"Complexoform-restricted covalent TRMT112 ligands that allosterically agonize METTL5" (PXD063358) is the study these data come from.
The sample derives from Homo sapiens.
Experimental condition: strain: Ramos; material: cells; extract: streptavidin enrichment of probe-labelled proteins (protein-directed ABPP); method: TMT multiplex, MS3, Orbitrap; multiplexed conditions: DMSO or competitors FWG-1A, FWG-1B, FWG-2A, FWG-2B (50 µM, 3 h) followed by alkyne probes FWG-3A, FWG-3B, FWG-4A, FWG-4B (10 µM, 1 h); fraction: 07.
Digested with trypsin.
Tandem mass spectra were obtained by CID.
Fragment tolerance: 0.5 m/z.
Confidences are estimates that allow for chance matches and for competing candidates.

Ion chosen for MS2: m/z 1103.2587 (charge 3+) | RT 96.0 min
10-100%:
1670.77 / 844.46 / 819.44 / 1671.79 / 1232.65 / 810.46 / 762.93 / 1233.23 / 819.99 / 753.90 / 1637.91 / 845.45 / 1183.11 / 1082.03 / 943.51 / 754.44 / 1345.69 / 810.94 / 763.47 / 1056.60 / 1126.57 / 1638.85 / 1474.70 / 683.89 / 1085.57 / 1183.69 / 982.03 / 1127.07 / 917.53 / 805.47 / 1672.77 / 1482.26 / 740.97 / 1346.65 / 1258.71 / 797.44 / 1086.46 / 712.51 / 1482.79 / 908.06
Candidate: (+304.21)-TK(+304.21)VENGEGTIPVESSDIVPTWDGIR
Confidence: 90%
PTMs: a TMTpro tag on the N-terminus and a TMTpro tag on K2
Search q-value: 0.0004
Source protein: Double-stranded RNA-specific adenosine deaminase (ADAR, P55265)
Position in protein: 1002-1026
Protein's organism: Homo sapiens
Observed mass: 3306.754 Da
Residues the ladder does not order: T1-E7, P11-V12, S15-D16, P19-D22, G23-R25
Fragment annotation: 844.46 y7, 943.51 y8, 1056.60 y9, 1258.71 y11, 1345.69 y12, 1474.70 y13, 1670.77 y15, 683.89 b7^2, 712.51 b8^2, 762.93 b9^2, 1637.91 b10, 819.44 b10^2, 917.53 b12^2, 982.03 b13^2, 1126.57 b16^2, 1183.11 b17^2, 1232.65 b18^2, 1482.26 b22^2, 810.46 a2 or b10-H2O^2, 845.45 y7 isotope, 1346.65 y12 isotope, 1638.85 b10 isotope, 1671.79 y15 isotope